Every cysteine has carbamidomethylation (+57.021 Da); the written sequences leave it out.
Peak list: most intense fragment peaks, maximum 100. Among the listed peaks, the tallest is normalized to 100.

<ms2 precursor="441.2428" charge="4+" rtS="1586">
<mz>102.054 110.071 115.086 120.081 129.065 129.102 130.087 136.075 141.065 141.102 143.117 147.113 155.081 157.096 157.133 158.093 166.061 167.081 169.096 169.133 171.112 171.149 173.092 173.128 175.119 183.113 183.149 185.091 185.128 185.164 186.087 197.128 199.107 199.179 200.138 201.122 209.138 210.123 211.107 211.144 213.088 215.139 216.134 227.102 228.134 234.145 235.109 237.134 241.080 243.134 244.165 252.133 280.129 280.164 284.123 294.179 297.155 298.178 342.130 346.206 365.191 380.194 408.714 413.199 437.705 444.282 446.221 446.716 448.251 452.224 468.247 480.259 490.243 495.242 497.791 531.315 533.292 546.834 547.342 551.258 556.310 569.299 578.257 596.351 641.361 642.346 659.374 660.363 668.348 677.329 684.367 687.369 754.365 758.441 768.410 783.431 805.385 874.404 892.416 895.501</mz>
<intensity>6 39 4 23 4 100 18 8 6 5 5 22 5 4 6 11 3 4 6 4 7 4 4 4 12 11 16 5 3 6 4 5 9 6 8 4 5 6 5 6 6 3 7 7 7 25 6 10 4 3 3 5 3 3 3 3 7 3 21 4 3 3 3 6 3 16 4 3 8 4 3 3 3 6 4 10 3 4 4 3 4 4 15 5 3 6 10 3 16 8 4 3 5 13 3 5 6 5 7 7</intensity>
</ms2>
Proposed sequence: LNAKPEDVHVQSPLSK
Conf.: 99%
Other possibilities: none
Calculated mass: 1760.9421 Da
Error: -0.0 ppm
Backbone bonds with an ion: 10 of 15
Neutral mass: 1760.942 Da
Order taken from the database: L1-N2, A3-K4, P5-D7, P13-L14
Peak assignments:
129.102,y1-H2O
110.071,imm. H
234.145,y2
147.113,y1
342.130,int(PED)
130.087,y1-NH3
668.348,y12++
444.282,y4
578.257,int(PEDVH)
758.441,y7
531.315,y5
659.374,y6
448.251,y8++
200.138,a2
677.329,int(PEDVHV)
895.501,y8
216.134,y2-H2O
228.134,b2
210.123,b2-H2O
642.346,y6-NH3
102.054,imm. E
211.107,b2-NH3
497.791,y9++
452.224,int(HVQS)
298.178,int(SPL)
641.361,y6-H2O
280.164,int(SPL-H2O)
365.191,int(HVQ)

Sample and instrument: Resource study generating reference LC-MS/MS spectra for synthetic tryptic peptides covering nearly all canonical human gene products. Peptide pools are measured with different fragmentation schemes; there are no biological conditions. Sample details: run type: standard. Fragmentation method: HCD. Origin: chemical peptide synthesis.